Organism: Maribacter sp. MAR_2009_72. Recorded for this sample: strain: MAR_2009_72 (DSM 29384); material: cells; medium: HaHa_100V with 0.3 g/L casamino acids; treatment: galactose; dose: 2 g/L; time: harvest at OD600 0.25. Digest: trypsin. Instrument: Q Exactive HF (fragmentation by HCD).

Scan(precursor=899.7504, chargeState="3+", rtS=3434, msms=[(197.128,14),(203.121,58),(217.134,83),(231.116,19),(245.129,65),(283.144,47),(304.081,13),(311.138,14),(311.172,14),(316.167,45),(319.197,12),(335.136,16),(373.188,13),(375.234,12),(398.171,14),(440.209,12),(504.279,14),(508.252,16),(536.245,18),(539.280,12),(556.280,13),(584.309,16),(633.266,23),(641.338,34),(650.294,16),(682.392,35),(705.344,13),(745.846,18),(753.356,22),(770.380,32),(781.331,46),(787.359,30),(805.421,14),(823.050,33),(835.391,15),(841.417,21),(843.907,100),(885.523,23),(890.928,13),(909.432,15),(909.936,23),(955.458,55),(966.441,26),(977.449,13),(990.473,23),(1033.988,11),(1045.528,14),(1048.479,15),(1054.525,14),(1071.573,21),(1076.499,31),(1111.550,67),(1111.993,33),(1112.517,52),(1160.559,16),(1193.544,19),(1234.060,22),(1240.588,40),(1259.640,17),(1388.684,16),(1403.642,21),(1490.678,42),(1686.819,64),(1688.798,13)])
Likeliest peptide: MVPFAGYNMPVSYEGVNAEHETVR (very strong)
PTMs: none | Monoisotopic mass: 2696.2363 Da | Precursor mass error: -2.6 ppm | Matched intensity: 64% | Cleavages seen: 17 of 23 | Observed mass: 2696.229 Da
Interpreted peaks: y15²⁺ (843.907) | int PF-CO (217.134) | y10 (1111.550) | int PF (245.129) | y15 (1686.819) | a2 (203.121) | y8 (955.458) | int PFA (316.167) | y13 (1490.678) | y11 (1240.588) | y5 (641.338) | y22³⁺ (823.050) | y20²⁺ (1111.993) | y6 (770.380) | y19²⁺ (1076.499) | y17²⁺ (966.441) | y16²⁺ isotope (909.936) | y6-NH3 (753.356) | y22²⁺ (1234.060) | y12 (1403.642) | y7 (841.417) | b2 (231.116) | y13²⁺ (745.846) | int PFAGYN (650.294) | int GYN (335.136) | y16²⁺ (909.432) | y15-NH3²⁺ (835.391) | int VP (197.128) | y4 (504.279) | y9 (1054.525) | y10²⁺ (556.280) | int PFAG (373.188) | y3 (375.234)